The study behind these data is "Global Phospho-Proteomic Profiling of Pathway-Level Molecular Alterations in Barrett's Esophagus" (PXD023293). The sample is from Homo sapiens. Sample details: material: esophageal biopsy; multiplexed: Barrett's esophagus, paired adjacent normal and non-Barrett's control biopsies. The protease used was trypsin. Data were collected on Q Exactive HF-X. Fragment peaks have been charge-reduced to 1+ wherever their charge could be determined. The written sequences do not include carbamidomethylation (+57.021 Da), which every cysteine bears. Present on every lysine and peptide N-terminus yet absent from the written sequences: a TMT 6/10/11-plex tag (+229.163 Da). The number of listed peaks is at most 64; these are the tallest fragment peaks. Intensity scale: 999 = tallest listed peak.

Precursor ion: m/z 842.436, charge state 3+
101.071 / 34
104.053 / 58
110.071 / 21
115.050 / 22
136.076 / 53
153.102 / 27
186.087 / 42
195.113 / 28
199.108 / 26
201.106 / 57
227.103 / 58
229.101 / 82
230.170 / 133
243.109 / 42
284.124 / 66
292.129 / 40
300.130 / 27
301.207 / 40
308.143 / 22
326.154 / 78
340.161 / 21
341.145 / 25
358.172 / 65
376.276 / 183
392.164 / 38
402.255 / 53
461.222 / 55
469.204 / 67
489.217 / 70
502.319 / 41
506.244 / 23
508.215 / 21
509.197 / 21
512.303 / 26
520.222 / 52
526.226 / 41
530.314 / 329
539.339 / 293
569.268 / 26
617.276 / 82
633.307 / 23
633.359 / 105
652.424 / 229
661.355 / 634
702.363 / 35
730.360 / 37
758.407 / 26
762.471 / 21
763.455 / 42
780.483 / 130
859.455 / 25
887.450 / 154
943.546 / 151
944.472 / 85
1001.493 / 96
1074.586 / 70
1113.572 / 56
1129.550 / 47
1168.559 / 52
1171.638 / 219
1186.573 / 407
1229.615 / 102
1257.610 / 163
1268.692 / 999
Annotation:
* 376.276 = y1
* 539.339 = y2
* 652.424 = y3
* 780.483 = y4
* 943.546 = y5
* 1074.586 = y6
* 1171.638 = y7
* 1268.692 = y8
* 301.207 = b1
* 402.255 = b2
* 530.314 = b3
* 661.355 = b4
* 758.407 = b5
* 887.450 = b6
* 944.472 = b7
* 1001.493 = b8
* 1129.550 = b9
* 1186.573 = b10
* 1257.610 = b11
* 762.471 = y4-18
* 763.455 = y4-17
* 512.303 = b3-18
* 1168.559 = b10-18
* 502.319 = a3
* 633.359 = a4
* 859.455 = a6
* 1229.615 = a11
* 115.050 = int. GG
* 186.087 = int. GQ
* 195.113 = int. PP
* 199.108 = int. PE-28
* 201.106 = int. MP-28
* 227.103 = int. PE
* 229.101 = int. MP
* 243.109 = int. GGQ
* 284.124 = int. PEG
* 292.129 = int. YQ
* 300.130 = int. GGQG
* 326.154 = int. PPM
* 341.145 = int. PEGG
* 392.164 = int. PMY
* 469.204 = int. PEGGQ
* 489.217 = int. PPMY
* 520.222 = int. PMYQ
* 526.226 = int. PEGGQG
* 617.276 = int. PPMYQ
* 633.307 = int. PMYQL
* 730.360 = int. PPMYQL
* 101.071 = immonium Q
* 104.053 = immonium M
* 136.076 = immonium Y
* 230.170 = whole tag
Hits:
* ATQMPEGGQGAPPMYQLYK 99%
Mods: only the fixed ones
Bonds covered: 18 of 18
Source protein: DNA-dependent protein kinase catalytic subunit (PRKDC, P78527)
Protein's organism: Homo sapiens
Residues the ladder does not order: none